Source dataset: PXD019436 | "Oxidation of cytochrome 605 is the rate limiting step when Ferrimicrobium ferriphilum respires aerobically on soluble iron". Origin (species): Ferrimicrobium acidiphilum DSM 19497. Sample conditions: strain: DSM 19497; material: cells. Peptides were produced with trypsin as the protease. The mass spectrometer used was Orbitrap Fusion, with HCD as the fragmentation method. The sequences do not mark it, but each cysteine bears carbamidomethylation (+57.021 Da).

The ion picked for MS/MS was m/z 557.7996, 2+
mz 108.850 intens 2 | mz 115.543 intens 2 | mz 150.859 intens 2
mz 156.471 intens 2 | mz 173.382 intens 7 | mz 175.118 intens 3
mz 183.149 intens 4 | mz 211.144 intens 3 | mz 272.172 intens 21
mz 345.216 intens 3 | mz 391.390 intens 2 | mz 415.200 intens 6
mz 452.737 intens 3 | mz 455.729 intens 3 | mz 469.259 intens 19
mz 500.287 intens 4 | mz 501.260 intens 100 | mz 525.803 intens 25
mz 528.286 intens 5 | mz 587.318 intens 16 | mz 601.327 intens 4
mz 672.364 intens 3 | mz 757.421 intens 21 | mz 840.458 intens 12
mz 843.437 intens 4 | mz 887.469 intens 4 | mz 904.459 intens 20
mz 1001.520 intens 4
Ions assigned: 175.118 (y1) | 272.172 (y2) | 500.287 (y4) | 587.318 (y5) | 757.421 (y7) | 904.459 (y8) | 452.737 (y8++) | 1001.520 (y9) | 501.260 (y9++) | 211.144 (b2) | 415.200 (b4) | 528.286 (b5) | 843.437 (b8) | 840.458 (y8-CH4SO) | 469.259 (y9-CH4SO++) | 183.149 (a2) | 525.803 (precursor-CH4SO++)
Top candidate: LPM(+15.99)GLSVEPR
Est. probability: 99%
Modified residues: oxidation on M3
Chemical formula: C48H83N13O15S
Theoretical neutral mass: 1113.5852 Da
Bond coverage: 8 of 9
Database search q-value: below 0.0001
Precursor neutral mass: 1113.585 Da